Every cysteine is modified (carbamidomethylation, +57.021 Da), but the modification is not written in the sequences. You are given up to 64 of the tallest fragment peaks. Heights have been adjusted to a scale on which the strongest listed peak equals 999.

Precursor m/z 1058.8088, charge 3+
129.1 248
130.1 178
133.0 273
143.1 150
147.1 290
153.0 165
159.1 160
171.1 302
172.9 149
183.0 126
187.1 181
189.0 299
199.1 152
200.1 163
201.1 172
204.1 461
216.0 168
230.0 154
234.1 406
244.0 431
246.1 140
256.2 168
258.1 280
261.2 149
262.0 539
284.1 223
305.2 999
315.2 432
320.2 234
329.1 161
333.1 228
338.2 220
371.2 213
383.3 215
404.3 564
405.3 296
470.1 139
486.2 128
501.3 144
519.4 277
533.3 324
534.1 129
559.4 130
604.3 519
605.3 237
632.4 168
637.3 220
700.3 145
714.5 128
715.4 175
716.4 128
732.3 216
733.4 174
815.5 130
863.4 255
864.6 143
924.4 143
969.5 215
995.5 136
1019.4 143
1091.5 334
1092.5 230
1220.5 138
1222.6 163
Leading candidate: CTAGEILSHPWVSDDASQENNMQAEVTGK (99%)
Monoisotopic mass: 3173.4030 Da | Cleavages seen: 13 of 28
Peak labels:
129.1  y1-H2O
133.0  a1
147.1  y1
159.1  imm(W)
187.1  y2-NH3
204.1  y2
234.1  a2
244.0  b2-H2O
262.0  b2
305.2  y3
315.2  b3-H2O
333.1  b3
404.3  y4
533.3  y5
534.1  y5 iso1
604.3  y6
605.3  y6 iso1
632.4  b6
715.4  y7-NH3
732.3  y7
863.4  y8
1091.5  y10
1092.5  y10 iso1
1220.5  y11

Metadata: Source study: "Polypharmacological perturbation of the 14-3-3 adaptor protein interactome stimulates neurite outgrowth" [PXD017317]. Sample species: Rattus norvegicus. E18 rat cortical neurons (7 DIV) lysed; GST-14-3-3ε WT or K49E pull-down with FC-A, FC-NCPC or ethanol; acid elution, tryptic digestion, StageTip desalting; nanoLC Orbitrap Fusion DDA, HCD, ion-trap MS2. Experimental condition: material: cortical neuron lysate; time: 7 days in vitro; extract: GST-14-3-3 epsilon pull-down. The protease here was trypsin. Data were collected on Orbitrap Fusion. Fragment masses are of low resolution, good to about 0.5 m/z.